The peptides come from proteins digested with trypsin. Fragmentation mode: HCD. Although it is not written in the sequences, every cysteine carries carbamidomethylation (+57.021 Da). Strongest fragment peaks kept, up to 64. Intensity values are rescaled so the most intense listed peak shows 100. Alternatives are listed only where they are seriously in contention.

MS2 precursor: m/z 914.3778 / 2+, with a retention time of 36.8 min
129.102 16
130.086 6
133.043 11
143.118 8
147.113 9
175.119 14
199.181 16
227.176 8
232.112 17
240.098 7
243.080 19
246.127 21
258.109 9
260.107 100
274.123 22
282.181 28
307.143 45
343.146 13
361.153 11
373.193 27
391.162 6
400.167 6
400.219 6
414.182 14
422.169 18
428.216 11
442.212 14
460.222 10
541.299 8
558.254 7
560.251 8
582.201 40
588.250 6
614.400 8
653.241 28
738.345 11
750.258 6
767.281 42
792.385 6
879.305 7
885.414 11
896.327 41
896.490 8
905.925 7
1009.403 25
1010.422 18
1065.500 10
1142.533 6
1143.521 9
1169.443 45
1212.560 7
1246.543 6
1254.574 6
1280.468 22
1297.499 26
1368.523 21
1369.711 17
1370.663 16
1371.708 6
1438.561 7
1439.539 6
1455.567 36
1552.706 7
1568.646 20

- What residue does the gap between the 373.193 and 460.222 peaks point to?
  Here the gap is 87.029, a match for serine (S) with its residue mass of 87.032.

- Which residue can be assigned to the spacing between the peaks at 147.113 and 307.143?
  The difference is 160.030, which corresponds to cysteine (C) with carbamidomethylation, residue mass 160.031.

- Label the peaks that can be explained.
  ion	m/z
y(1) +K	147.113
y(2) +C	307.143
y(3) +D	422.169
y(4) +C	582.201
y(5) +A	653.241
y(6) +N	767.281
y(7) +E	896.327
y(8) +I	1009.403
y(9) +C	1169.443
y(10) +Q	1297.499
y(11) +A	1368.523
y(12) +S	1455.567
y(13) +L	1568.646
b(2) +VC	260.107
b(3) +L	373.193
b(4) +S	460.222
b(11)	1246.543
y(1)-H2O	129.102
y(1)-NH3	130.086
y(6)-NH3	750.258
y(7)-NH3	879.305
y(10)-NH3	1280.468
y(12)-NH3	1438.561
b(4)-H2O	442.212
a(2)	232.112
internal-CL-CO	246.127
internal-CL	274.123
internal-CLS-H2O	343.146
internal-CLS	361.153
internal-LSAQ	400.219
internal-IENA	428.216
imm. C(cam)	133.043

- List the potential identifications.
  1. VCLSAQCIENACDCK (0.99)

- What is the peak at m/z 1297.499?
  m/z 1297.499 = y(10); the last 10 residues (QCIENACDCK), charge 1+.

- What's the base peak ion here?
  It is b(2) at m/z 260.107: the first 2 residues (VC), charge 1+.

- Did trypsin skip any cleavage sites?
  No missed sites.

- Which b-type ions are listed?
  b2, b3, b4 and b11.